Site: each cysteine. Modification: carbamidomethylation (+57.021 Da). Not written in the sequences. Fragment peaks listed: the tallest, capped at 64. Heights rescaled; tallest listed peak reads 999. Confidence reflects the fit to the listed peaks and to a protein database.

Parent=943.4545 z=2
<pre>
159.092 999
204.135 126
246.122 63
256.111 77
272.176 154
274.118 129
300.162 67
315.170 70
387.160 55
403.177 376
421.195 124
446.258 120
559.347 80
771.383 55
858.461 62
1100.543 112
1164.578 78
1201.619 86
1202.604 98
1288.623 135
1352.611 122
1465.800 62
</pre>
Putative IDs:
#1 FSWISTGGGASM[Oxidation]ELLEGK (0.90)
Modifications: oxidation on M12; Matched intensity: 75%; Cleavages seen: 6 of 17; Protein's organism: Streptococcus pneumoniae; Measured neutral mass: 1884.894 Da
Fragment ions:
159.092,immonium W
204.135,y2
256.111,internal SW-H2O
274.118,internal SW
315.170,y3-H2O
403.177,b3-H2O
421.195,b3
446.258,y4
559.347,y5
858.461,y8-CH4SO
1164.578,y12
1201.619,y13-CH4SO
1352.611,y14

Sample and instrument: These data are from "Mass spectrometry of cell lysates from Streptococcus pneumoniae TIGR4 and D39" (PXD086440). Species in the dataset: Streptococcus pneumoniae TIGR4 and Streptococcus pneumoniae D39. Proteolysis was carried out with trypsin. The data come from Q Exactive HF.